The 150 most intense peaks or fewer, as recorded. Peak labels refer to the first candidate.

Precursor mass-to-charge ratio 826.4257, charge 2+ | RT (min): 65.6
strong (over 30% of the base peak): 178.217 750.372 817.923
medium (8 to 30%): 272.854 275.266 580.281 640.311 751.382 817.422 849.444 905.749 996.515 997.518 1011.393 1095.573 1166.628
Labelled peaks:
750.372 → y6
751.382 → y6 isotope
817.422 → prec-H2O 2+
817.923 → prec-NH3 2+
849.444 → y7
996.515 → y8
997.518 → y8 isotope
1095.573 → y9
1166.628 → y10
Rank 1: QDK[GG]AVFVPDIYSR (confidence 90%)
Chemical formula: C74H114N20O23
Calculated monoisotopic mass: 1650.8366 Da
Mass error: +0.2 ppm
Bonds covered: 5 of 12
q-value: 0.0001
Taxon: Homo sapiens
Neutral mass: 1650.837 Da

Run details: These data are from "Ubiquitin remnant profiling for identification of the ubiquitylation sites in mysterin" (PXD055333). The biological source of the sample is Homo sapiens. Recorded for this sample: strain: HEK293T; material: cells; genotype: mysterin RING finger mutant (H4014N) overexpression; extract: K-ε-GG ubiquitin remnant peptide enrichment. Cleavage enzyme: trypsin. Acquired on Orbitrap Fusion Lumos with HCD.